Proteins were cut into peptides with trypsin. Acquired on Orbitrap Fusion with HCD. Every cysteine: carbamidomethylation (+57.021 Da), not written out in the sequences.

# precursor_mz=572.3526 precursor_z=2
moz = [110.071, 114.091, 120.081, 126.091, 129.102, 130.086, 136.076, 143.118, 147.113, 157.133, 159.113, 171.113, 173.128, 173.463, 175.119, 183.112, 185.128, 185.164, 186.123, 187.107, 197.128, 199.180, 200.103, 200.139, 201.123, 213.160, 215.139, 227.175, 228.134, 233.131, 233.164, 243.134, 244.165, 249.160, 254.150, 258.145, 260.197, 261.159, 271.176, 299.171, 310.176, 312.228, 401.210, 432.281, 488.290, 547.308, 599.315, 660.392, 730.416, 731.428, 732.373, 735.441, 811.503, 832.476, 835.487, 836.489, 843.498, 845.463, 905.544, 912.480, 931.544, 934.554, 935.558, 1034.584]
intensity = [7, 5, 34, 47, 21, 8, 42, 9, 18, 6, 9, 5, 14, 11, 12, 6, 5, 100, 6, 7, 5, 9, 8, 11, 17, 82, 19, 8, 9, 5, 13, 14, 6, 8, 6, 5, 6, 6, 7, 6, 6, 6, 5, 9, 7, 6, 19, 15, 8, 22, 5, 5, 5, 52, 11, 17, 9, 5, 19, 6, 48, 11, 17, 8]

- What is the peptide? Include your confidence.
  {"VLVTAIDTALK": 0.99}

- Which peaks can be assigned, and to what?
  147.11 -> y1+, 260.20 -> y2+, 432.28 -> y4+, 547.31 -> y5+, 660.39 -> y6+, 731.43 -> y7+, 832.48 -> y8+, 931.54 -> y9+, 213.16 -> b2+, 312.23 -> b3+, 129.10 -> y1-H2O+, 130.09 -> y1-NH3+, 185.16 -> a2+

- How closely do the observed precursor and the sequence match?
  The expected m/z is 572.3528, making the error -0.4 ppm.

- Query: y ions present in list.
  y1, y2, y4, y5, y6, y7, y8 and y9.

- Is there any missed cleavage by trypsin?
  No, none.

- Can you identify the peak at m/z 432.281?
  m/z 432.281 is assigned as y4+, that is, the last 4 residues (TALK), charge 1+.